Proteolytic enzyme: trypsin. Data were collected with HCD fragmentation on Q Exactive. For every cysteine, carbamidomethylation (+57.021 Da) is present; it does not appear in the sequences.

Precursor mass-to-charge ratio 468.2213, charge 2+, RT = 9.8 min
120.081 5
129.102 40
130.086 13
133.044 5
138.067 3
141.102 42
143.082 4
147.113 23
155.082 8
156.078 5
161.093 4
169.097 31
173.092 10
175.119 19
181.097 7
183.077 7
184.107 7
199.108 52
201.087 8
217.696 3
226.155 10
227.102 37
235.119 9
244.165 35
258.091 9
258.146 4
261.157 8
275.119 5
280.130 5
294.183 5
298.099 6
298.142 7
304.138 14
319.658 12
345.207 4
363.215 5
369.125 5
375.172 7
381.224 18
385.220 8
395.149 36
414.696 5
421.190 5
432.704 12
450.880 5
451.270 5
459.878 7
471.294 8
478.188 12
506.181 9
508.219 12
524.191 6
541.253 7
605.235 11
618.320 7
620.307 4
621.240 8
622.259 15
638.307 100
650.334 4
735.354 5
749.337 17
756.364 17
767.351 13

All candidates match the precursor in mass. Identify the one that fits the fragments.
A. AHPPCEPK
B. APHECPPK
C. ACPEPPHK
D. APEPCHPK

D.

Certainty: 90%
Matched peaks:
147.113	y(1)
244.165	y(2)
381.224	y(3)
541.253	y(4)
638.307	y(5)
319.658	y(5)++
767.351	y(6)
432.704	y(7)++
169.097	b(2)
298.142	b(3)
129.102	y(1)-H2O
130.086	y(1)-NH3
226.155	y(2)-H2O
363.215	y(3)-H2O
749.337	y(6)-H2O
375.172	y(6)-H2O++
280.130	b(3)-H2O
141.102	a(2)
199.108	internal PE-CO
227.102	internal PE
235.119	internal HP
258.091	internal PC
298.099	internal CH
395.149	internal PCH
524.191	internal EPCH
621.240	internal PEPCH
133.044	Imm-C(cam)